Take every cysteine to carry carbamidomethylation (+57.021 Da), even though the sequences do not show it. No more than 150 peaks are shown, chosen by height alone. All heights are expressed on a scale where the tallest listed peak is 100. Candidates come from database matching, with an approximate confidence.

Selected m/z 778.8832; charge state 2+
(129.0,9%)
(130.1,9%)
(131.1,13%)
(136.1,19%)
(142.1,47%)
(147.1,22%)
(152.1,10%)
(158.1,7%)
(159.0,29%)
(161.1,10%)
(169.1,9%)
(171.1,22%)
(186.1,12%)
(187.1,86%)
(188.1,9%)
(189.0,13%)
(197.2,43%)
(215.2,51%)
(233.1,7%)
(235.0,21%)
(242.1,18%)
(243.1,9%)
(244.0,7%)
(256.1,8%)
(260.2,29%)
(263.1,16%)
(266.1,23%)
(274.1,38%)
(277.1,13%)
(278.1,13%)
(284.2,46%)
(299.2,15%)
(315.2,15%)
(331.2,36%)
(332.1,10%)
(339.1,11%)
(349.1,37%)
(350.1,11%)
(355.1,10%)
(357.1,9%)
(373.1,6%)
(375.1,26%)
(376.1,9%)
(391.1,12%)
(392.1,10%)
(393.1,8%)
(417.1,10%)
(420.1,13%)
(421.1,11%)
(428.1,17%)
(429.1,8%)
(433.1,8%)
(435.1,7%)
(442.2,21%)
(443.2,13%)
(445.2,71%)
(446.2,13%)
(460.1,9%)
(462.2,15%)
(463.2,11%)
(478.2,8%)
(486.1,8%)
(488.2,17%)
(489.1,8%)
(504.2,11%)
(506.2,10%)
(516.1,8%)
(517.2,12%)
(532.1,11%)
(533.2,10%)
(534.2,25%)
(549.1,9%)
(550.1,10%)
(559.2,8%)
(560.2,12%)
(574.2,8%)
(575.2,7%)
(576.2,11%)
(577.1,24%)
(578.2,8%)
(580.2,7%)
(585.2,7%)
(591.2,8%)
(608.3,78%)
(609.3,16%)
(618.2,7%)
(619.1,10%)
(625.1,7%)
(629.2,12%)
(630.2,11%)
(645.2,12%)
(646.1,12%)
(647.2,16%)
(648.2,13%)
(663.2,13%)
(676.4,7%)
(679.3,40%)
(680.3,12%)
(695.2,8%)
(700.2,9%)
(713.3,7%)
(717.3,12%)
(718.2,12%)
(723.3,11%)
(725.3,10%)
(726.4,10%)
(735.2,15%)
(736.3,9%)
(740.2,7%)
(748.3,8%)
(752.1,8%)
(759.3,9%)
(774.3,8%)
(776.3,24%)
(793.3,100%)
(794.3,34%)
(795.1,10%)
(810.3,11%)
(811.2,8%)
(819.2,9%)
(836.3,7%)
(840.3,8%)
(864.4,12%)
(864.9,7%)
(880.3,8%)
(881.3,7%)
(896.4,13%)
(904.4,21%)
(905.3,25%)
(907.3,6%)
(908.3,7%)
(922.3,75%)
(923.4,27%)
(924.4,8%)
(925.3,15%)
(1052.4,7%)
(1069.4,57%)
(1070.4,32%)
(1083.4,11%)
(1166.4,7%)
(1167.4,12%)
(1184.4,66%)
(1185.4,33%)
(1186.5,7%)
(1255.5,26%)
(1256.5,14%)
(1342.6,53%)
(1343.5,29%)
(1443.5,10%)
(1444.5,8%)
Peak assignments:
147.1 y1+
260.2 y2+
331.2 y3+
445.2 y4+
608.3 y5+
679.3 y6+
793.3 y7+
922.3 y8+
1069.4 y9+
1184.4 y10+
1255.5 y11+
1342.6 y12+
1443.5 y13+
215.2 b2+
373.1 b4+
488.2 b5+
129.0 y1-H2O+
242.1 y2-H2O+
591.2 y5-NH3+
776.3 y7-NH3+
904.4 y8-H2O+
1052.4 y9-NH3+
1166.4 y10-H2O+
713.3 y13-H2O++
197.2 b2-H2O+
284.2 b3-H2O+
355.1 b4-H2O+
618.2 b6-NH3+
187.1 a2+
274.1 a3+
136.1 Y immonium
446.2 y4+ isotope
609.3 y5+ isotope
680.3 y6+ isotope
794.3 y7+ isotope
923.4 y8+ isotope
1070.4 y9+ isotope
1185.4 y10+ isotope
1256.5 y11+ isotope
1343.5 y12+ isotope
1444.5 y13+ isotope
Interpretation: ITSADFENAYNALK, firm
Modifications: none | Molecular formula: C69H105N17O24 | Backbone bonds with an ion: 13 of 13 | Precursor neutral mass: 1555.752 Da

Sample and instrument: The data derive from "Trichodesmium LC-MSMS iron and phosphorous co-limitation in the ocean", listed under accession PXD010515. The specimen is from Trichodesmium erythraeum IMS101. Sample details: strain: IMS101. Protease for the digest: trypsin. The instrument was Orbitrap Fusion. Fragment tolerance: 0.5 m/z.